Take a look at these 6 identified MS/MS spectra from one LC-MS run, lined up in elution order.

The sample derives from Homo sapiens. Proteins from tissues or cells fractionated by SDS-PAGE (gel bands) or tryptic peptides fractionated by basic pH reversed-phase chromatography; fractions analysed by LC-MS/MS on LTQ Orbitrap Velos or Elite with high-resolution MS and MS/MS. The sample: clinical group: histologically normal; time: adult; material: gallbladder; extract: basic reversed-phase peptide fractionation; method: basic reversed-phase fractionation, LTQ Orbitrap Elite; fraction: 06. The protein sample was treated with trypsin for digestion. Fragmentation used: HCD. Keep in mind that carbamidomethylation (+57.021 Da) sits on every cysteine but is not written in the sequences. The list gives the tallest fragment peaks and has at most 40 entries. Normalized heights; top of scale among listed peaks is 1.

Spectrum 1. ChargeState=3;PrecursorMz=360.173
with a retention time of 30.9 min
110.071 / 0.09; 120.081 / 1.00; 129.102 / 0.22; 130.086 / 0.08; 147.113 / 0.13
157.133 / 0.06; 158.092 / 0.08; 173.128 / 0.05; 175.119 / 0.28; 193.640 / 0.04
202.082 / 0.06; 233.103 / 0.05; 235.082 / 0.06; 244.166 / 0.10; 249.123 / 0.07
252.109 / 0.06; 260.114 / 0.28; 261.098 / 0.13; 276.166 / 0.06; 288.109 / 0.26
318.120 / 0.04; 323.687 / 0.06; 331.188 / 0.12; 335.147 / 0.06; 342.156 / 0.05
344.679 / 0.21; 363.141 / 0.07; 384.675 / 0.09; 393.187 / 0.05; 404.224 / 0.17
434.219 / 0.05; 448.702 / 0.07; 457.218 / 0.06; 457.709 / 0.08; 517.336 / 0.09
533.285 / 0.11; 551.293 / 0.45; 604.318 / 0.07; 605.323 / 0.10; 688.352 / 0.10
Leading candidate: FENHFQTR, probability 0.99
Identified fragments: 110.071 (imm(H)), 120.081 (imm(F)), 158.092 (y1-NH3), 175.119 (y1), 249.123 (a2), 252.109 (int(NH)), 276.166 (y2), 344.679 (y5^2+), 393.187 (y6-NH3^2+), 404.224 (y3), 457.218 (y7-H2O^2+), 457.709 (y7-NH3^2+), 533.285 (y4-H2O), 551.293 (y4), 688.352 (y5)

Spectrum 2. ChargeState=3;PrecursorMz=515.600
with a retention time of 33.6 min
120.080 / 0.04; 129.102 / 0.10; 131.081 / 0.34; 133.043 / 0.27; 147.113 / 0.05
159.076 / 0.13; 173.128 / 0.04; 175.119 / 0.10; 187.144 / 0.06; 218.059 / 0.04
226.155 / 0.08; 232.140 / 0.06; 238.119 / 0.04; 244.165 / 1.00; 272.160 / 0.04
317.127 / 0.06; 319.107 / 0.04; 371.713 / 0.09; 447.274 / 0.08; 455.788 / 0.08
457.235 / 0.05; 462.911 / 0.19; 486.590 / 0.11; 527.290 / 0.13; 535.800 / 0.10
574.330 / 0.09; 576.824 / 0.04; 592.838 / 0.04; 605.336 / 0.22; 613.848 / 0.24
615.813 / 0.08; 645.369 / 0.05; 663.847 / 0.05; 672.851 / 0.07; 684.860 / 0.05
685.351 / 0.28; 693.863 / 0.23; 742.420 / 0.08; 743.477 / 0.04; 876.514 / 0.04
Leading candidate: SACGVCPGRLRGVR, probability 0.90
Identified fragments: 131.081 (a2), 133.043 (imm(C(cam))), 159.076 (b2), 175.119 (y1), 218.059 (int(CG)), 317.127 (int(CGV)), 319.107 (b3), 447.274 (y8-NH3^2+), 455.788 (y8^2+), 462.911 (y12^3+), 486.590 (y13^3+), 527.290 (y9-NH3^2+), 535.800 (y9^2+), 576.824 (y10-NH3^2+), 605.336 (y11-NH3^2+), 613.848 (y11^2+), 685.351 (y12-NH3^2+), 693.863 (y12^2+)

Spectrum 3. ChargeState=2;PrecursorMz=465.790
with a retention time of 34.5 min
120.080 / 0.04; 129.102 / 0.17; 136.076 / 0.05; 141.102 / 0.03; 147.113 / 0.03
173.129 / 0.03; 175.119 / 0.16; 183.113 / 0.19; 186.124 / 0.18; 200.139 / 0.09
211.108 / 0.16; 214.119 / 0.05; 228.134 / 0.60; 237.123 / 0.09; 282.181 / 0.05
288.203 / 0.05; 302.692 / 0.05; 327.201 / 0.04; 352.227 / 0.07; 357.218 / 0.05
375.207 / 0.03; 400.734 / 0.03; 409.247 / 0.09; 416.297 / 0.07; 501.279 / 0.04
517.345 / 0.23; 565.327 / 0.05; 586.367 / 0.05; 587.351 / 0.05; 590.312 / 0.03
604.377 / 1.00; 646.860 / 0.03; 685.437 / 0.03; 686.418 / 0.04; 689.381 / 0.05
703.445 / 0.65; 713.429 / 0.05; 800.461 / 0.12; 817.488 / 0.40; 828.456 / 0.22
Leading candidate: LNVSTKLR, probability 0.99
Identified fragments: 175.119 (y1), 186.124 (int(NV-CO)), 200.139 (a2), 211.108 (b2-NH3), 214.119 (int(NV)), 228.134 (b2), 288.203 (y2), 302.692 (y5^2+), 327.201 (b3), 352.227 (y6^2+), 400.734 (y7-NH3^2+), 409.247 (y7^2+), 416.297 (y3), 517.345 (y4), 586.367 (y5-H2O), 587.351 (y5-NH3), 604.377 (y5), 685.437 (y6-H2O), 686.418 (y6-NH3), 703.445 (y6), 800.461 (y7-NH3), 817.488 (y7)

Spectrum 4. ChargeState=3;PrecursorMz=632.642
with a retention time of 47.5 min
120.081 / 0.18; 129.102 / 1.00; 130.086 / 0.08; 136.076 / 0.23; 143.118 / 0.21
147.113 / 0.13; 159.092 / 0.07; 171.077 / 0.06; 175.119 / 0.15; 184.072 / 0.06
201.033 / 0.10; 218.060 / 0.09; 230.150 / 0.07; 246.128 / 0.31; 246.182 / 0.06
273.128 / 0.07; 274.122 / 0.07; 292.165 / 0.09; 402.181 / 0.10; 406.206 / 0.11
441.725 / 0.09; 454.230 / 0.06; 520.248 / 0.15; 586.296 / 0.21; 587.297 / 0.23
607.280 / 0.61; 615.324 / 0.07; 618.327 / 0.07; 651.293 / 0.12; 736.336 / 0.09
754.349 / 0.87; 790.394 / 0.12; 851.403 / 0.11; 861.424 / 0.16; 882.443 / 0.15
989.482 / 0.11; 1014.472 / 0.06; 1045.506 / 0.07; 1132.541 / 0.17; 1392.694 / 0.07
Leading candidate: GCGTKFLSYKFSNSGSR, probability 0.99
Identified fragments: 120.081 (imm(F)), 136.076 (imm(Y)), 175.119 (y1), 218.060 (b2), 230.150 (int(TK)), 292.165 (int(YK)), 406.206 (y4), 441.725 (y8^2+), 520.248 (y5), 607.280 (y6), 651.293 (b6), 736.336 (y7-H2O), 754.349 (y7), 851.403 (b8), 882.443 (y8), 1014.472 (b9), 1045.506 (y9), 1132.541 (y10), 1392.694 (y12)

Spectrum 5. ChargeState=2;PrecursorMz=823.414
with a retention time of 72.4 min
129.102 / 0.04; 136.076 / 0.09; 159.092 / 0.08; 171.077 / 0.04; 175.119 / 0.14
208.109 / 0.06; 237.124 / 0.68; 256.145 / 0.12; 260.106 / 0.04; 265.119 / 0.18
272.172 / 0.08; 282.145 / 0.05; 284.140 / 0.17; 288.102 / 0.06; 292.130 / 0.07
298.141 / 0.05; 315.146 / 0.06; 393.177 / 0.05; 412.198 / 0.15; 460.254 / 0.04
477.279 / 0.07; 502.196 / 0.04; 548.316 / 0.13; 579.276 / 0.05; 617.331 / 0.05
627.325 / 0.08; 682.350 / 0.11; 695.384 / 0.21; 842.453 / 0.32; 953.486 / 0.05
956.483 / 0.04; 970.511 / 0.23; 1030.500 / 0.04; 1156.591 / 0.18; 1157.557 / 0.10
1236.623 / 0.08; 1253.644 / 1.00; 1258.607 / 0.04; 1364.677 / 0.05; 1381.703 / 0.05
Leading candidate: TYQPWQFFASSKR, probability 0.99
Identified fragments: 136.076 (imm(Y)), 159.092 (imm(W)), 175.119 (y1), 237.124 (a2), 256.145 (int(PW-CO)), 265.119 (b2), 284.140 (int(PW)), 292.130 (int(YQ)), 315.146 (int(WQ)), 393.177 (b3), 412.198 (int(QPW)), 460.254 (y4-NH3), 477.279 (y4), 548.316 (y5), 627.325 (y10^2+), 682.350 (y11-H2O^2+), 695.384 (y6), 842.453 (y7), 953.486 (y8-NH3), 970.511 (y8), 1156.591 (y9), 1236.623 (y10-NH3), 1253.644 (y10), 1364.677 (y11-NH3), 1381.703 (y11)

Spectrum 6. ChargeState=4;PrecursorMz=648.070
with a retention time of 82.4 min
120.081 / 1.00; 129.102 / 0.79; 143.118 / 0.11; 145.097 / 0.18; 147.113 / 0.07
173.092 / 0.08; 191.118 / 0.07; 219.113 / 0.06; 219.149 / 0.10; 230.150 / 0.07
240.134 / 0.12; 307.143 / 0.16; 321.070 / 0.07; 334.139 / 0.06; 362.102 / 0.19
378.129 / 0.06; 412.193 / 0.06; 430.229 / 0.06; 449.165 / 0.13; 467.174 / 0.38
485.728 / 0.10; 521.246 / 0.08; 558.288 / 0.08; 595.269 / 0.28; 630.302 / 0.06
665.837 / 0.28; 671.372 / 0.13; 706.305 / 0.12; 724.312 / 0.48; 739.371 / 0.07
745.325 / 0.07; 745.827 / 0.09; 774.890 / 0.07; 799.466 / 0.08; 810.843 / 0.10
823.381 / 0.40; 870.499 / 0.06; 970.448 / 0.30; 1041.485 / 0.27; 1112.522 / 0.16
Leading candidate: ATKEQLKAVMDDFAAFVEKCCK, probability 0.99
Identified fragments: 120.081 (imm(F)), 129.102 (y1-H2O), 145.097 (a2), 147.113 (y1), 173.092 (b2), 191.118 (int(FA-CO)), 219.113 (int(FA)), 230.150 (int(TK)), 307.143 (y2), 321.070 (int(CC)), 334.139 (int(DFA)), 362.102 (int(MDD)), 378.129 (int(DDF)), 412.193 (y6^2+), 430.229 (b4), 449.165 (y3-H2O), 467.174 (y3), 485.728 (y7^2+), 521.246 (y8^2+), 558.288 (b5), 595.269 (y4), 630.302 (y10^2+), 665.837 (b12^2+), 671.372 (b6), 706.305 (y5-H2O), 724.312 (y5), 739.371 (b13^2+), 745.325 (y12^2+), 745.827 (y12^2+ isotope), 774.890 (b14^2+), 799.466 (b7), 810.843 (y13^2+), 823.381 (y6), 870.499 (b8), 970.448 (y7), 1041.485 (y8), 1112.522 (y9)